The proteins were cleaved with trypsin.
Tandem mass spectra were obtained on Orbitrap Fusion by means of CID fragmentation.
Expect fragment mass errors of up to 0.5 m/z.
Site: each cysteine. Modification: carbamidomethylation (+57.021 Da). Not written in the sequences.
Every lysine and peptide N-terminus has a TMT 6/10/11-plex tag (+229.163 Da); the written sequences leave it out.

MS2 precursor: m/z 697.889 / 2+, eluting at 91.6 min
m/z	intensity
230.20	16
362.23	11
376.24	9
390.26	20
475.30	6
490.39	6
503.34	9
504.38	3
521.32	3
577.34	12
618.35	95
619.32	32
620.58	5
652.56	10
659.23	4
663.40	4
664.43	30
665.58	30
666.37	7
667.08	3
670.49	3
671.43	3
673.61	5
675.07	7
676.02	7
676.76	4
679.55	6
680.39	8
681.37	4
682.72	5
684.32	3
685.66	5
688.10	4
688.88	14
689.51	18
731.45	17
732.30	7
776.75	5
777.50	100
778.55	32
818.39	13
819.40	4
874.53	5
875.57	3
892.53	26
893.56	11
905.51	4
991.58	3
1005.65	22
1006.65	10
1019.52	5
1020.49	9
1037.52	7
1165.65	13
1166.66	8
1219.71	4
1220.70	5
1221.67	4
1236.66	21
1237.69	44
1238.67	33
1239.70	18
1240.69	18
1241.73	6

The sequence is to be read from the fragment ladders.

The neutral mass of the precursor (m/z 697.889, 2+) is 1393.763 Da.

Take water plus a proton (19.018) as the start and read the y series from the C-terminus:
y1 376.24: +357.22 = K(+229.16)
y2 490.39: +114.15 = N
y3 577.34: +86.95 = S
y4 664.43: +87.09 = S
y5 777.50: +113.07 = L/I
y6 892.53: +115.03 = D
y7 1005.65: +113.12 = L/I
MH+ minus the last y ion: 389.12 = C(+57.02) with the terminal +229.16

b ions read from the N-terminal end; the starting point is a proton (1.007):
b1 390.26: +389.25 = C(+57.02) with the terminal +229.16
b2 503.34: +113.08 = L/I
b3 618.35: +115.01 = D
b4 731.45: +113.10 = L/I
b5 818.39: +86.94 = S
b6 905.51: +87.12 = S
b7 1019.52: +114.01 = N
Final b -> MH+ less water: 357.24 = K(+229.16)

The matching sequence is CLDLSSNK, which has a calculated mass of 1393.764 Da. The mass differences alone cannot distinguish L from I.

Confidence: 99%
Matched peaks: y1 at 376.24; y2 at 490.39; y3 at 577.34; y4 at 664.43; y5 at 777.50; y6 at 892.53; y7 at 1005.65; b1 at 390.26; b2 at 503.34; b3 at 618.35; b4 at 731.45; b5 at 818.39; b6 at 905.51; b7 at 1019.52; y6-H2O at 874.53; a1 at 362.23; a2 at 475.30; a7 at 991.58; p-H2O^2+ at 688.88; b2 iso1 at 504.38; b3 iso1 at 619.32; b4 iso1 at 732.30; y5 iso1 at 778.55; b5 iso1 at 819.40; y6 iso1 at 893.56; y7 iso1 at 1006.65